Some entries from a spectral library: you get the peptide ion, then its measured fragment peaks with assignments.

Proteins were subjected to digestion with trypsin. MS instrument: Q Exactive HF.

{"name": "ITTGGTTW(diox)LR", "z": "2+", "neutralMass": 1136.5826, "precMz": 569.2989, "mz_array": [120.081, 129.102, 130.086, 131.081, 136.075, 142.122, 143.118, 147.112, 157.133, 159.076, 171.149, 173.128, 174.160, 175.119, 187.144, 189.973, 190.980, 194.048, 197.128, 210.025, 215.139, 216.097, 254.149, 265.118, 288.202, 293.112, 298.175, 414.207, 444.221, 453.226, 461.988, 462.232, 462.980, 465.247, 477.751, 481.738, 489.245, 494.746, 506.272, 516.258, 524.254, 529.818, 533.244, 537.781, 542.277, 542.774, 550.275, 550.317, 551.305, 551.377, 552.252, 552.288, 552.328, 559.283, 607.317, 652.297, 708.368, 765.386, 822.407, 866.430, 879.423, 923.455, 992.142, 1024.502], "intensity_array": [83, 544, 64, 93, 244, 117, 112, 133, 78, 117, 62, 93, 267, 129, 398, 153, 103, 152, 178, 54, 326, 96, 134, 72, 57, 56, 56, 54, 59, 131, 61, 68, 100, 73, 85, 68, 78, 463, 77, 55, 86, 67, 207, 103, 59, 92, 155, 63, 129, 125, 145, 130, 72, 79, 195, 66, 131, 321, 629, 263, 55, 999, 67, 246], "assignment": ["", "", "", "internal-TG-28", "", "", "", "", "", "internal-TG", "", "", "", "y1", "a2", "", "", "", "b2-18", "", "b2", "internal-TGG", "", "", "y2", "", "b3-18", "", "", "y8-18^2", "", "y8^2", "", "", "", "", "y3-17", "", "y3", "", "", "", "", "", "", "", "", "", "", "", "", "", "", "", "y4", "", "y5", "y6", "y7", "", "", "y8", "", "y9"]}
Reliability: probable

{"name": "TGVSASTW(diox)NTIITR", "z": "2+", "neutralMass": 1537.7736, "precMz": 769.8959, "mz_array": [126.055, 129.102, 136.076, 138.055, 147.113, 159.076, 168.065, 171.149, 174.160, 175.119, 187.108, 213.123, 228.098, 242.185, 256.178, 258.144, 276.166, 281.124, 299.135, 311.135, 327.166, 389.249, 398.203, 497.235, 502.335, 547.652, 603.383, 669.849, 682.710, 684.011, 689.370, 689.841, 690.383, 717.423, 729.369, 730.383, 734.353, 739.714, 745.057, 745.391, 745.727, 763.731, 764.391, 795.360, 889.397, 917.486, 918.478, 935.491, 991.160, 1018.518, 1019.108, 1031.006, 1032.021, 1036.535, 1066.022, 1087.546, 1105.561, 1123.575, 1188.615, 1194.608, 1263.637, 1281.641, 1341.562, 1491.684], "intensity_array": [87, 999, 125, 103, 94, 281, 74, 94, 766, 138, 75, 65, 72, 144, 66, 104, 161, 77, 174, 70, 84, 290, 150, 66, 103, 82, 82, 75, 65, 72, 101, 71, 69, 469, 73, 114, 79, 71, 120, 109, 209, 69, 72, 89, 82, 88, 71, 258, 75, 66, 71, 80, 81, 401, 90, 102, 126, 605, 79, 253, 74, 522, 107, 70], "assignment": ["", "", "", "", "", "b2", "", "", "", "y1", "internal-VS", "", "", "", "", "b3", "y2", "", "", "", "b4-18", "y3", "b5-18", "", "y4", "", "y5", "", "", "", "", "", "", "y6", "", "", "", "", "", "", "", "", "", "", "", "y7-18", "", "y7", "", "y8-18", "", "", "", "y8", "", "", "y9-18", "y9", "", "y10", "", "y11", "", ""]}
Reliability: probable

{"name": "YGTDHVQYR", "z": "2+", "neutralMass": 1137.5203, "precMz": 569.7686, "mz_array": [120.081, 129.102, 136.076, 138.055, 156.077, 174.160, 175.119, 193.097, 197.128, 202.053, 215.139, 219.079, 221.092, 243.134, 247.107, 253.093, 265.118, 293.113, 299.139, 321.157, 322.140, 327.131, 338.181, 351.687, 406.195, 409.201, 411.161, 426.210, 437.166, 450.719, 459.724, 466.241, 479.229, 488.235, 510.231, 534.242, 546.229, 551.266, 551.756, 552.253, 560.761, 565.308, 574.224, 610.331, 642.291, 642.791, 645.299, 651.298, 673.294, 697.360, 702.367, 706.813, 707.315, 715.820, 716.320, 758.341, 801.353, 805.356, 817.394, 918.440, 958.447, 964.415, 975.462, 1138.526], "intensity_array": [72, 121, 818, 106, 45, 40, 195, 47, 40, 44, 661, 80, 166, 416, 40, 47, 90, 47, 348, 53, 42, 104, 161, 386, 50, 169, 51, 56, 61, 152, 236, 485, 254, 999, 51, 74, 64, 55, 69, 170, 366, 599, 126, 44, 64, 71, 49, 451, 101, 161, 622, 96, 101, 105, 112, 51, 67, 56, 287, 287, 49, 41, 564, 105], "assignment": ["", "", "imm Y", "", "", "", "y1", "a2", "", "", "", "", "b2", "", "", "internal-DH", "", "", "", "y2-17", "b3", "", "y2", "y5^2", "", "y6^2", "internal-GTDH", "", "b4", "y7-18^2", "y7^2", "y3", "y8-18^2", "y8^2", "", "", "a5", "", "", "", "precursor-18^2", "y4", "b5", "", "", "", "a6", "", "b6", "", "y5", "", "", "", "", "", "b7", "", "y6", "y7", "", "b8", "y8", "precursor"]}
Reliability: secure